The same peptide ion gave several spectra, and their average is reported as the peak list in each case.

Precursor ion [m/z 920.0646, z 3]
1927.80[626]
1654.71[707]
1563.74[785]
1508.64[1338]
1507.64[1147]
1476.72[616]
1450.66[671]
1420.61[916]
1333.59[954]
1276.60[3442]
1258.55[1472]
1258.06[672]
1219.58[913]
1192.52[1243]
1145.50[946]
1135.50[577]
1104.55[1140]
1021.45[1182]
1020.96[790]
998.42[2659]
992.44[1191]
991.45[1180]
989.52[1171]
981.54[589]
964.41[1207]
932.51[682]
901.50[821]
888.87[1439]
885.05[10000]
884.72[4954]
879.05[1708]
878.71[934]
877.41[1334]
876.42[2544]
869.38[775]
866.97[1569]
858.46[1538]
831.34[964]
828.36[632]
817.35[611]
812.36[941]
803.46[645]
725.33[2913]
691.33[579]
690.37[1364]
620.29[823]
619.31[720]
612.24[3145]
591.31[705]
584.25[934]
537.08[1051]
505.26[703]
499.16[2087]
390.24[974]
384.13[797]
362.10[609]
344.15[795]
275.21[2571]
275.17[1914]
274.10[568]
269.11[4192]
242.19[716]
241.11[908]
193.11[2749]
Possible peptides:
#1 HMDDIISGEFSSGMM[Oxidation]A[Trimethyl]DWANDDKK (60%)
#2 HMDDIISGEFSSGM[Oxidation]MA[Trimethyl]DWANDDKK (35%)
The doubt is over which residue is modified.
From protein: Ketol-acid reductoisomerase (NADP(+)) (ilvC, P05793)
Species: Escherichia coli
Peaks accounted for (top candidate):
1927.80[626] [?]
1654.71[707] [?]
1563.74[785] [?]
1508.64[1338] [y13-H2O]
1507.64[1147] [?]
1476.72[616] [?]
1450.66[671] [?]
1420.61[916] [?]
1333.59[954] [?]
1276.60[3442] [?]
1258.55[1472] [?]
1258.06[672] [?]
1219.58[913] [?]
1192.52[1243] [?]
1145.50[946] [b10]
1135.50[577] [?]
1104.55[1140] [?]
1021.45[1182] [?]
1020.96[790] [?]
998.42[2659] [b9]
992.44[1191] [y8 M+1]
991.45[1180] [y8]
989.52[1171] [?]
981.54[589] [?]
964.41[1207] [?]
932.51[682] [?]
901.50[821] [?]
888.87[1439] [?]
885.05[10000] [?]
884.72[4954] [?]
879.05[1708] [?]
878.71[934] [?]
877.41[1334] [y7 M+1]
876.42[2544] [y7]
869.38[775] [b8]
866.97[1569] [?]
858.46[1538] [?]
831.34[964] [?]
828.36[632] [?]
817.35[611] [?]
812.36[941] [b7]
803.46[645] [?]
725.33[2913] [b6]
691.33[579] [?]
690.37[1364] [?]
620.29[823] [?]
619.31[720] [y5]
612.24[3145] [b5]
591.31[705] [?]
584.25[934] [a5]
537.08[1051] [?]
505.26[703] [y4]
499.16[2087] [b4]
390.24[974] [y3]
384.13[797] [b3]
362.10[609] [MDD internal]
344.15[795] [DDI internal]
275.21[2571] [y2]
275.17[1914] [?]
274.10[568] [SGE internal]
269.11[4192] [b2]
242.19[716] [?]
241.11[908] [a2]
193.11[2749] [?]

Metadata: Material from Escherichia coli was analysed. Precursors were fragmented using HCD.